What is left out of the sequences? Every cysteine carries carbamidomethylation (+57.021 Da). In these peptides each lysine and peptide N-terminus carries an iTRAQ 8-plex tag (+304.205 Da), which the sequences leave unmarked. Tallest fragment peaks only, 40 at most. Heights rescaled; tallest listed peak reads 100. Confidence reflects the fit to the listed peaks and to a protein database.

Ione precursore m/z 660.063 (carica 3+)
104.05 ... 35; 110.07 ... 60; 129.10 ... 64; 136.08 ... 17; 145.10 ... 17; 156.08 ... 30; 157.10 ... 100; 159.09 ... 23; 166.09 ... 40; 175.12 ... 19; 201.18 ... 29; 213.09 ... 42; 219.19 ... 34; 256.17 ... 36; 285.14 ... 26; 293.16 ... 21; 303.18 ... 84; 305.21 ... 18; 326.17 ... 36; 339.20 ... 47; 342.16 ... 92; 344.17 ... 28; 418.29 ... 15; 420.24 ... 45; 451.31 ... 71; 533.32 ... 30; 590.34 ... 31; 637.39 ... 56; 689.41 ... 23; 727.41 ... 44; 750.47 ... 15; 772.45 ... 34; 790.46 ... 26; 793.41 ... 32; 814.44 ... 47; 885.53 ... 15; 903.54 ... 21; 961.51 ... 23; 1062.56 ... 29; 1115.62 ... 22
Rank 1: DIGVTLPDLLWK, confident, 99%
Share of listed intensity explained: 32%
Cleavages seen: 10 of 11
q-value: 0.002
Protein match: tRNA-t(6)A37 methylthiotransferase (C7M84_016476, A0A423SMS9)
Residues: 256-267
Taxon: Penaeus vannamei
Peak assignments: {"y1": 451.31, "y2": 637.39, "b1": 420.24, "internal LPD": 326.17, "b5-H2O": 772.45, "b3": 590.34, "b2": 533.32, "b5": 790.46, "immonium W": 159.09, "b4": 689.41, "b8": 1115.62, "b6": 903.54, "intact tag": 305.21, "b6-H2O": 885.53, "y3": 750.47}

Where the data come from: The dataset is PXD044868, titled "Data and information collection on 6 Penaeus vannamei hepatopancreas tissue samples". The sample was prepared from Penaeus vannamei. The sample: material: hepatopancreas; treatment: white spot syndrome virus infection; time: 12 h post infection. Digestion was done with trypsin. Instrument of acquisition: Q Exactive HF.